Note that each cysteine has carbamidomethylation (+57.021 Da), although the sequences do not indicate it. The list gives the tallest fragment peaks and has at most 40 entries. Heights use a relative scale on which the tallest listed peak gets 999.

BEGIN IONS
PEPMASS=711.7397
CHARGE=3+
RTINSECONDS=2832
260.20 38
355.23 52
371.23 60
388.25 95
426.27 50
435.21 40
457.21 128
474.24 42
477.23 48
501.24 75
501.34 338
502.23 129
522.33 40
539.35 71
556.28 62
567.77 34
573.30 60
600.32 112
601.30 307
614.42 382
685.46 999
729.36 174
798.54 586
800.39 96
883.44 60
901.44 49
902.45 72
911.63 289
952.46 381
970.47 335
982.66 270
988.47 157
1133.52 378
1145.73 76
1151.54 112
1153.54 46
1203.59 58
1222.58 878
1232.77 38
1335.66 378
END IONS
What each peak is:
260.20 y2 +LK
388.25 y3 +Q
501.34 y4 +L
614.42 y5 +L
685.46 y6 +A
798.54 y7 +L
911.63 y8 +L
982.66 y9 +A
1145.73 y10 +Y
1232.77 y11 +S
901.44 b8
988.47 b9 +S
1151.54 b10 +Y
1222.58 b11 +A
1335.66 b12 +L
371.23 y3-NH3
501.24 b4-H2O
502.23 b4-NH3
600.32 b5-H2O
601.30 b5-NH3
729.36 b6-H2O
800.39 b7-H2O
883.44 b8-H2O
970.47 b9-H2O
1133.52 b10-H2O
355.23 int. LLQ
426.27 int. ALLQ
Proposed sequence: QLYNVEAT[Dehydrated]SYALLALLQLK
Certainty: tentative
Close rivals: QLYNVE[Dehydrated]ATSYALLALLQLK - tentative
These differ only in where the modification sits.
Source protein: Complement C3 (C3, P01024)
Residues: 1226-1244

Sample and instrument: The sample was prepared from Homo sapiens. Digest: trypsin. Mass spectrometer: maXis.